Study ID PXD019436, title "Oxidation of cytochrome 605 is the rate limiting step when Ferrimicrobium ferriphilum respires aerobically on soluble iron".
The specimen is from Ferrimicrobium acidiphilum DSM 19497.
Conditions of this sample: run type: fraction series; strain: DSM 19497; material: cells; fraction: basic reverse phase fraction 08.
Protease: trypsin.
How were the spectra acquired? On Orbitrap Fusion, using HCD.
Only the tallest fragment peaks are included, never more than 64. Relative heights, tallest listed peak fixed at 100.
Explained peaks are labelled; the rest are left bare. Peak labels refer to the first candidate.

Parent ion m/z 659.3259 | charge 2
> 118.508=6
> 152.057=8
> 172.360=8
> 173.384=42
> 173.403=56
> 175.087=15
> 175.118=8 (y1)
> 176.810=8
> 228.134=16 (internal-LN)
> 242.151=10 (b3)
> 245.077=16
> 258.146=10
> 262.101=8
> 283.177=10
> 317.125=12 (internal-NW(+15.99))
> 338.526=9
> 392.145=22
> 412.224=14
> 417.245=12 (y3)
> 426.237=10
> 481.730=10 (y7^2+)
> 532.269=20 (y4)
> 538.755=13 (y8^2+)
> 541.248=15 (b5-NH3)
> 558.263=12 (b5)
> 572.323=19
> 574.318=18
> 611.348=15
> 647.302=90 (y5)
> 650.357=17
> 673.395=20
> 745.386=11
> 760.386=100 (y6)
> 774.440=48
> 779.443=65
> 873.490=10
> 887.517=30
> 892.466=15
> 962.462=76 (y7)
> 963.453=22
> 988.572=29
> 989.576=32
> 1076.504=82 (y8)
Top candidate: GALNW(+15.99)LDDIER
Confidence: 90%
Modified residues: oxidation on W5
Elemental formula: C57H88N16O20
Monoisotopic mass: 1316.6361 Da
Mass error: +0.9 ppm
Backbone bonds with an ion: 7 of 10
Protein match: Ubiquinone biosynthesis O-methyltransferase (ubiG2, A0A0D8FUY8)
Order not fixed by the main ion series: G1-L3, I9-E10